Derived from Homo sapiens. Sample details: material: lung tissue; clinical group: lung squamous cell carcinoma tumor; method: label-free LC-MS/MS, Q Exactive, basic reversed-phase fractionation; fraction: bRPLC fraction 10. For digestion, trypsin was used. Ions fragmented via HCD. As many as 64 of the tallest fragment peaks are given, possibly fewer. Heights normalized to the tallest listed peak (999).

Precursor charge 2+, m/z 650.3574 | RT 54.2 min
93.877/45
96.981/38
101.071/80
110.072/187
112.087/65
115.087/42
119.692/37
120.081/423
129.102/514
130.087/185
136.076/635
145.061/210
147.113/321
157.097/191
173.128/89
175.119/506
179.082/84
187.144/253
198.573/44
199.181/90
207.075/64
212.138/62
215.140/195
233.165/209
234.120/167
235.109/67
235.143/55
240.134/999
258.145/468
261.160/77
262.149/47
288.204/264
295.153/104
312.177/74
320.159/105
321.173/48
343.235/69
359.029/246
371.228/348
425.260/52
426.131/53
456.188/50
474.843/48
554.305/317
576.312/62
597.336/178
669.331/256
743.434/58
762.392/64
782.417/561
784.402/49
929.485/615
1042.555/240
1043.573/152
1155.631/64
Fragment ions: 240.134 b2-H2O; 929.485 y7; 782.417 y6; 175.119 y1; 258.145 b2; 120.081 immonium F; 371.228 b3; 554.305 y4; 669.331 y5; 1042.555 y8; 145.061 b1; 233.165 int LF-CO; 110.072 immonium H; 295.153 y2-NH3; 261.160 int LF; 312.177 y2; 343.235 a3; 112.087 immonium R-NH3; 425.260 y3
What it could be: {"[Carbamyl]-TILFIDEIHR": 0.99}
Molecular formula: C59H94N16O17 | Monoisotopic mass: 1298.6983 Da | Intensity explained: 55% | Bond coverage: 9 of 9 | Protein match: ATPase WRNIP1 (WRNIP1, Q96S55)